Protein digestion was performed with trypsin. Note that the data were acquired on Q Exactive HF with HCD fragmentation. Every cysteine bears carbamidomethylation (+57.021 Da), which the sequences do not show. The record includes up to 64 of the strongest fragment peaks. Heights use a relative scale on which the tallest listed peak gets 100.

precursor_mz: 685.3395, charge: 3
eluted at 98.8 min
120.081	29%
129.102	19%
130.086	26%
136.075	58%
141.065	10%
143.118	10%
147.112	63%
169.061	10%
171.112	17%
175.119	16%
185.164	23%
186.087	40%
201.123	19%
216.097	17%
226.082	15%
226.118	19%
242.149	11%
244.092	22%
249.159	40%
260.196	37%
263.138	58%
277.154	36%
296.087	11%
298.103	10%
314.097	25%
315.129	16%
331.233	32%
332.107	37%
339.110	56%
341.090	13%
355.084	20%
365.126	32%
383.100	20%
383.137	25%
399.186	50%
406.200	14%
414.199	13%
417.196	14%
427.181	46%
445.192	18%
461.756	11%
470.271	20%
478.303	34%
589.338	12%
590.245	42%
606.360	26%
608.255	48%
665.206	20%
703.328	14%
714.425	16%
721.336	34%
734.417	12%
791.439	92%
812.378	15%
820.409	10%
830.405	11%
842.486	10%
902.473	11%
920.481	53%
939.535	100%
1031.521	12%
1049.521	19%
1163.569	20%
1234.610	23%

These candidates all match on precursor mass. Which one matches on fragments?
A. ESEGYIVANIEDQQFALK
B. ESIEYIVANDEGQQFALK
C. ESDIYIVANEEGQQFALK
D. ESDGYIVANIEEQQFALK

ESDIYIVANEEGQQFALK, labeled C.

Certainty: firm, 99%
Interpreted peaks: y1 (147.11); y2 (260.20); y3 (331.23); y4 (478.30); y5 (606.36); y6 (734.42); y7 (791.44); y8 (920.48); y9 (1049.52); y10 (1163.57); y11 (1234.61); b3 (332.11); b4 (445.19); b5 (608.26); b6 (721.34); b7 (820.41); y1-H2O (129.10); y1-NH3 (130.09); y5-NH3 (589.34); y8-H2O (902.47); y9-H2O (1031.52); b3-H2O (314.10); b4-H2O (427.18); b5-H2O (590.25); b6-H2O (703.33); a4 (417.20); int VA-CO (143.12); int VA (171.11); int AN (186.09); int NE-CO (216.10); int NE-H2O (226.08); int NE (244.09); int IY-CO (249.16); int IY (277.15); int ANE (315.13); int VANE (414.20); Imm-F (120.08); Imm-Y (136.08)